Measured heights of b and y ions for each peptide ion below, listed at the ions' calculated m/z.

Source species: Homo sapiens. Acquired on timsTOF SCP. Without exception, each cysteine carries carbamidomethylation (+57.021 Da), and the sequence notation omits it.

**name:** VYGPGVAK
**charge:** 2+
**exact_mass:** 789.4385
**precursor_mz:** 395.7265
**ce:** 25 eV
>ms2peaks
528.314/100 [y6]
471.293/41 [y5]
374.240/24 [y4]
691.377/23 [y7]
218.150/19 [y2]
317.218/19 [y3]
263.139/17 [b2]
474.235/17 [b5]
320.160/17 [b3]

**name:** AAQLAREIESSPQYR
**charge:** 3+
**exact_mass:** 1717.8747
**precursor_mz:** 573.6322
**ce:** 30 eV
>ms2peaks
724.878/100 [y12^2]
824.426/48 [y14^2]
668.336/48 [y11^2]
370.706/41 [b7^2]
611.362/41 [b6]
338.182/40 [y2]
650.326/38 [y5]
788.908/38 [y13^2]
466.241/37 [y3]
737.358/36 [y6]
853.489/36 [b8]
271.140/35 [b3]
535.285/35 [b10^2]
740.405/34 [b7]
384.224/33 [b4]
490.246/33 [y8^2]
282.150/32 [y4^2]
772.889/32 [b14^2]
866.400/28 [y7]
563.294/27 [y4]
554.767/22 [y9^2]
455.261/21 [b5]
982.532/18 [b9]
691.357/12 [b13^2]
632.818/7 [y10^2]
979.484/3 [y8]
1069.564/3 [b10]

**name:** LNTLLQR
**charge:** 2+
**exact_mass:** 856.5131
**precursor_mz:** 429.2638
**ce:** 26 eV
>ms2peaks
630.393/100 [y5]
529.346/93 [y4]
744.436/73 [y6]
303.178/69 [y2]
416.262/66 [y3]
555.350/60 [b5]
329.182/34 [b3]

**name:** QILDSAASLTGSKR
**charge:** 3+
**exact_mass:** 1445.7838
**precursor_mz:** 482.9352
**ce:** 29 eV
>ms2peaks
548.315/100 [y5]
374.719/52 [y7^2]
410.238/42 [y8^2]
489.272/42 [y10^2]
603.328/38 [y12^2]
819.468/34 [y8]
447.267/33 [y4]
331.203/32 [y6^2]
628.330/32 [b6]
445.756/30 [y9^2]
390.246/28 [y3]
661.399/26 [y6]
557.293/26 [b5]
303.214/25 [y2]
546.786/24 [y11^2]
1092.564/22 [y11]
748.431/21 [y7]
977.537/20 [y10]
355.234/17 [b3]
890.505/16 [y9]
224.137/8 [y4^2]

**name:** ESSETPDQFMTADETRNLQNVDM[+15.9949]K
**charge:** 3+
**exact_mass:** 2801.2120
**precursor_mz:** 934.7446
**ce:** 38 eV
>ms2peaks
294.148/100 [y2]
739.849/80 [y12^2]
1152.451/70 [b10]
825.891/69 [y14^2]
534.204/60 [b5]
1135.015/56 [y19^2]
913.381/7 [b16^2]

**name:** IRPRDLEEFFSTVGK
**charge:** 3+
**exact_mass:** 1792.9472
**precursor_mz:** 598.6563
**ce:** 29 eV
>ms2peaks
319.690/100 [b5^2]
505.275/99 [b8^2]
746.383/98 [b12^2]
303.203/71 [y3]
795.917/57 [b13^2]
762.888/56 [y13^2]
578.809/47 [b9^2]
638.351/46 [y6]
695.859/46 [b11^2]
914.462/46 [y8]
578.798/43 [y10^2]
652.343/32 [b10^2]
404.250/31 [y4]
880.500/6 [b7]

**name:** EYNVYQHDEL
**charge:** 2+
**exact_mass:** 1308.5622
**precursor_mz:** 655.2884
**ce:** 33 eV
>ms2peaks
506.225/100 [b4]
407.156/81 [b3]
641.289/69 [y5]
513.230/53 [y4]
669.288/49 [b5]
1017.464/47 [y8]
804.352/21 [y6]

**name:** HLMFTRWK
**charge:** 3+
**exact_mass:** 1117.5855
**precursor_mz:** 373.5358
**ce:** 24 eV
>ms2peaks
382.191/100 [b3]
333.192/63 [y2]
590.341/56 [y4]
251.150/52 [b2]
491.271/39 [y7^2]
868.450/34 [y6]

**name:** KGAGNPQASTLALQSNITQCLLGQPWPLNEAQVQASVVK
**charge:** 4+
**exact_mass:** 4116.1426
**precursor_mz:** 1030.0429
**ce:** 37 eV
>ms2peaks
833.452/100 [y15^2]
669.362/88 [b14^2]
925.992/79 [y17^2]
503.319/75 [y5]
897.481/71 [y16^2]
465.274/70 [y9^2]
548.791/67 [b12^2]
406.206/65 [b9^2]
940.995/65 [b19^2]
605.333/62 [b13^2]
1209.659/62 [b13]
826.442/61 [b17^2]
429.756/58 [y8^2]
1233.644/58 [y22^2]
513.272/52 [b11^2]
730.446/52 [y7]
428.225/50 [b5]
586.817/50 [y11^2]
712.878/46 [b15^2]
1226.634/45 [b24^2]
912.453/43 [b10]
345.250/42 [y3]
432.282/42 [y4]
876.966/41 [b18^2]
1382.764/40 [y13]
691.886/39 [y13^2]
1368.200/37 [b26^2]
631.377/34 [y6]
1134.094/33 [b22^2]
525.278/28 [b6]
1058.584/22 [y10]
1096.575/22 [b12]
929.541/20 [y9]
858.504/12 [y8]
724.374/6 [b8]

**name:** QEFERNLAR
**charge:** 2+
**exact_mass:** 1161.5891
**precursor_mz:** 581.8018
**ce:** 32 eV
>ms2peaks
473.283/100 [y4]
359.240/55 [y3]
258.108/52 [b2]
246.156/48 [y2]
988.485/45 [b8]
690.321/35 [b5]
405.177/34 [b3]
917.448/29 [b7]

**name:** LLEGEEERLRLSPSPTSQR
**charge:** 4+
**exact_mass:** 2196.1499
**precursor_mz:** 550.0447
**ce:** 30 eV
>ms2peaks
564.810/100 [y10^2]
246.132/60 [y4^2]
588.310/44 [y5]
613.330/41 [b10^2]
772.395/37 [y7]
491.257/36 [y4]
675.342/36 [y6]
699.402/31 [y12^2]
853.957/27 [b15^2]
859.427/27 [y8]
828.445/27 [y14^2]
390.210/23 [y3]
972.511/21 [y9]

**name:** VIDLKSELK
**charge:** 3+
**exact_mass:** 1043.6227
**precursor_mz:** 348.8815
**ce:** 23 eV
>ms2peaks
473.284/100 [y8^2]
604.366/59 [y5]
832.477/54 [y7]
476.271/48 [y4]
389.239/27 [y3]

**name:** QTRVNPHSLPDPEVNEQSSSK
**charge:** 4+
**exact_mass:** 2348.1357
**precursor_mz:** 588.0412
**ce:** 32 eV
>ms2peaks
623.320/100 [b11^2]
460.738/92 [b8^2]
671.847/81 [b12^2]
665.310/67 [y6]
736.368/64 [b13^2]
517.281/48 [b9^2]
417.222/40 [b7^2]
390.180/39 [y7^2]
408.209/38 [y4]
779.353/37 [y7]
1033.554/37 [b9]
696.379/29 [b6]
878.421/20 [y8]
599.326/19 [b5]
833.438/19 [b7]
536.267/9 [y5]
827.389/4 [y15^2]